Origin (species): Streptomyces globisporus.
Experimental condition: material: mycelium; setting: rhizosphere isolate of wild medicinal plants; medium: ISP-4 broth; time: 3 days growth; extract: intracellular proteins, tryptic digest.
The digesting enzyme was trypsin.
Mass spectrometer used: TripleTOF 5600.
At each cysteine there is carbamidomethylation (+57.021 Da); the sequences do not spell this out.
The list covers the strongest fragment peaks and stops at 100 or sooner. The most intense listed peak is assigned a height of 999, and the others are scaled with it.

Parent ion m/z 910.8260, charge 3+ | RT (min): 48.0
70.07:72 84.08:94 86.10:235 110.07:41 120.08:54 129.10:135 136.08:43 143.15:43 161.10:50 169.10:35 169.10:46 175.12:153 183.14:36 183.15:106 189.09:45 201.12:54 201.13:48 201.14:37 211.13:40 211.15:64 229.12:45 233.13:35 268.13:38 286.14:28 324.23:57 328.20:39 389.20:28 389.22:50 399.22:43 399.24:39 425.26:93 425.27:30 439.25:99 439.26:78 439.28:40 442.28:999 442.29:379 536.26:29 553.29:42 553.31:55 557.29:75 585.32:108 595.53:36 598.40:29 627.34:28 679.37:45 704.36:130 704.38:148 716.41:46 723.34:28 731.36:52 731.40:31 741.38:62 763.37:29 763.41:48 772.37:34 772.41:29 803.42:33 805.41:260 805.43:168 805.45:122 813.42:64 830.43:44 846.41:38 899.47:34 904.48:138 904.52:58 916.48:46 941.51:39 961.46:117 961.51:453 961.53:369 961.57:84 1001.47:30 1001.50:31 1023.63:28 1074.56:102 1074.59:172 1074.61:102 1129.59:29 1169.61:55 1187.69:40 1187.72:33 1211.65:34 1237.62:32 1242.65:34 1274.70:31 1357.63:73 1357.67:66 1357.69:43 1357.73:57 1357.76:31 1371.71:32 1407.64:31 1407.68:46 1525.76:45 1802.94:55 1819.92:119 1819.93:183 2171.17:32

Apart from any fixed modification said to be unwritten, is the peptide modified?
No, nothing to report.

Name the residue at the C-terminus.
Residue: arginine (R).

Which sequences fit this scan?
TSPLLDNPYKLDVSLLGVTFDPAVR (99%)

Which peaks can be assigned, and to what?
* 70.07 = imm. P
* 86.10 = imm. L/I
* 120.08 = imm. F
* 136.08 = imm. Y
* 161.10 = a2
* 175.12 = y1
* 189.09 = b2
* 229.12 = int(LD)
* 268.13 = b3-H2O
* 286.14 = b3
* 324.23 = int(PLL)
* 328.20 = y3-NH3
* 389.22 = int(PYK)
* 399.22 = b4
* 425.26 = y4-NH3
* 439.26 = int(PLLD)
* 442.28 = y4
* 627.34 = b6
* 704.38 = y6
* 741.38 = b7
* 763.41 = b14-H2O 2+
* 772.41 = b14 2+
* 805.41 = y7
* 904.48 = y8
* 961.51 = y9
* 1001.50 = b9
* 1074.59 = y10
* 1129.59 = b10
* 1187.69 = y11
* 1242.65 = b11
* 1274.70 = y12
* 1357.69 = b12
* 1525.76 = b14-H2O